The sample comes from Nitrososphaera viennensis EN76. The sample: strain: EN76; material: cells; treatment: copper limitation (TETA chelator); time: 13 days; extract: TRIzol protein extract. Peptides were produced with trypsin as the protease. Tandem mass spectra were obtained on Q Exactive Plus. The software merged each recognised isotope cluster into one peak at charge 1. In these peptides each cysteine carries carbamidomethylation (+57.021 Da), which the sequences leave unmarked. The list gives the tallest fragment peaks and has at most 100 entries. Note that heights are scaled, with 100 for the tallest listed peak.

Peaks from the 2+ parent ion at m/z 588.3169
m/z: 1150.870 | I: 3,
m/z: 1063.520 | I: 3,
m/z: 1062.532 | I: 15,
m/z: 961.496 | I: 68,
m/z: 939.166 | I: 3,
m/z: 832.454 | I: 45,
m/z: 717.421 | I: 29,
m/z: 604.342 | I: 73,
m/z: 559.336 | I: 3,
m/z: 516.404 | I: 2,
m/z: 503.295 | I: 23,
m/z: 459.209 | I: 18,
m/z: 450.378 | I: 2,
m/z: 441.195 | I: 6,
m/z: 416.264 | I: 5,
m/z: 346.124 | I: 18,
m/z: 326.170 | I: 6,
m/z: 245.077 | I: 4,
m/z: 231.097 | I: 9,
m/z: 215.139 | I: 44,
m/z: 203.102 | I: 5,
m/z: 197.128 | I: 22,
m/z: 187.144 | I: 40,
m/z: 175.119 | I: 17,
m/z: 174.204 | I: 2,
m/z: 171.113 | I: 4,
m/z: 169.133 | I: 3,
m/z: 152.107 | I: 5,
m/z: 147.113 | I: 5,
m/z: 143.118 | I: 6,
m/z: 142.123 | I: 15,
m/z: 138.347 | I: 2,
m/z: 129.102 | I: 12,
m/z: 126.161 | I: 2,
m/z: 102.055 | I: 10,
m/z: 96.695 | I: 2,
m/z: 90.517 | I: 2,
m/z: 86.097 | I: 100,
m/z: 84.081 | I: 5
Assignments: [(175.119, "y1"), (416.264, "y3"), (503.295, "y4"), (604.342, "y5"), (717.421, "y6"), (832.454, "y7"), (961.496, "y8"), (215.139, "b2"), (459.209, "b4"), (197.128, "b2-H2O"), (326.170, "b3-H2O"), (441.195, "b4-H2O"), (187.144, "a2"), (203.102, "internal TE-CO"), (231.097, "internal TE"), (245.077, "internal ED"), (346.124, "internal TED"), (86.097, "imm L/I"), (102.055, "imm E")]
Top candidate: LTEDITSLQR
How sure: firm, 99%
Modified residues: none
Formula: C49H86N14O19
Calculated monoisotopic mass: 1174.6194 Da
Mass error: -0.1 ppm
Share of listed intensity explained: 85%
From protein: Glutamyl-tRNA(Gln) amidotransferase subunit E (gatE, A0A060HG15)
Protein positions: 519-528
Residues whose order the peaks leave open: L1-T2, L8-Q9